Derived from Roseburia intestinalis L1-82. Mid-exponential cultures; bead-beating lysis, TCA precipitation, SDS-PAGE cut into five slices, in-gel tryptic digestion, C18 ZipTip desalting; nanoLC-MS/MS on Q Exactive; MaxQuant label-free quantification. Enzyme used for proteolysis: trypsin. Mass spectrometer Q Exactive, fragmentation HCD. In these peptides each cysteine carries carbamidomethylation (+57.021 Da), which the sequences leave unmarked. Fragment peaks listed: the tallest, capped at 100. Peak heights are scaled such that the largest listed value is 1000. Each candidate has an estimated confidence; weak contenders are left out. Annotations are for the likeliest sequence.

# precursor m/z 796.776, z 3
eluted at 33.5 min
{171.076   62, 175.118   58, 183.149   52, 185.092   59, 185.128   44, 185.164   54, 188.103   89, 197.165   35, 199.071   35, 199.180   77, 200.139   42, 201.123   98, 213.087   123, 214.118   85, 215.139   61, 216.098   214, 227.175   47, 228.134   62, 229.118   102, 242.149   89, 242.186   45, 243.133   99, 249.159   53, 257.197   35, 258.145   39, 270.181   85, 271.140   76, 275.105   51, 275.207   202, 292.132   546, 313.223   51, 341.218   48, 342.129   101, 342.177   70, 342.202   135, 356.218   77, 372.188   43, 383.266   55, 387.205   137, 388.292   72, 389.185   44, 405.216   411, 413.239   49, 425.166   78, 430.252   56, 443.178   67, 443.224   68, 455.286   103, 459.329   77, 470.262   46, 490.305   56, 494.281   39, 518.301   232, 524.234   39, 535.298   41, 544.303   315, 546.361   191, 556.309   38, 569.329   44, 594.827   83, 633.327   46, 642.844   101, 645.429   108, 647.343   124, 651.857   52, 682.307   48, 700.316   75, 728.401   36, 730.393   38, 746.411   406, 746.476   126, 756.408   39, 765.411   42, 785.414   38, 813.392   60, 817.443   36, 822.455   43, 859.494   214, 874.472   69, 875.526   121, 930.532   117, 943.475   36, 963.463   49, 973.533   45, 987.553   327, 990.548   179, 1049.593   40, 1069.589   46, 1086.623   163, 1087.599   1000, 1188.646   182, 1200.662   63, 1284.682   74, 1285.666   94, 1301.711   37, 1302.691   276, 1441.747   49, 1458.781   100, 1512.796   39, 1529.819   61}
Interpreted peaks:
275.207 y(2)
388.292 y(3)
459.329 y(4)
546.361 y(5)
645.429 y(6)
746.476 y(7)
875.526 y(8)
990.548 y(9)
1087.599 y(10)
544.303 y(10)^2
1188.646 y(11)
594.827 y(11)^2
1302.691 y(12)
1458.781 y(14)
1529.819 y(15)
765.411 y(15)^2
292.132 b(2)
405.216 b(3)
518.301 b(4)
647.343 b(5)
746.411 b(6)
859.494 b(7)
430.252 b(7)^2
930.532 b(8)
987.553 b(9)
494.281 b(9)^2
1086.623 b(10)
1200.662 b(11)
1301.711 b(12)
257.197 y(2)-H2O
1285.666 y(12)-NH3
1441.747 y(14)-NH3
1512.796 y(15)-NH3
756.408 y(15)-H2O^2
275.105 b(2)-NH3
387.205 b(3)-H2O
728.401 b(6)-H2O
1069.589 b(10)-NH3
535.298 b(10)-NH3^2
1284.682 b(12)-NH3
642.844 b(12)-NH3^2
490.305 a(4)
185.092 internal-PD-CO
185.128 internal-IA
188.103 internal-NT-CO
199.180 internal-LI-CO
201.123 internal-TV
213.087 internal-PD
214.118 internal-VN
215.139 internal-IE-CO
216.098 internal-NT
227.175 internal-LI
228.134 internal-AGV
229.118 internal-EV
242.149 internal-IAG
242.186 internal-KL
243.133 internal-IE
258.145 internal-VSA
271.140 internal-GVN
313.223 internal-AIK
341.218 internal-VIAG
342.129 internal-PDE
342.177 internal-AGVN
342.202 internal-IEV
356.218 internal-LIE
372.188 internal-GVNT
413.239 internal-EVIA
443.178 internal-TPDE
455.286 internal-LIEV
Hits:
#1 M[+31.9898]KLIEVIAGVNTPDETVSAIKK (confidence 90%)
Molecular formula: C104H182N26O35S | Share of listed intensity explained: 85% | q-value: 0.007 | Neutral mass: 2387.306 Da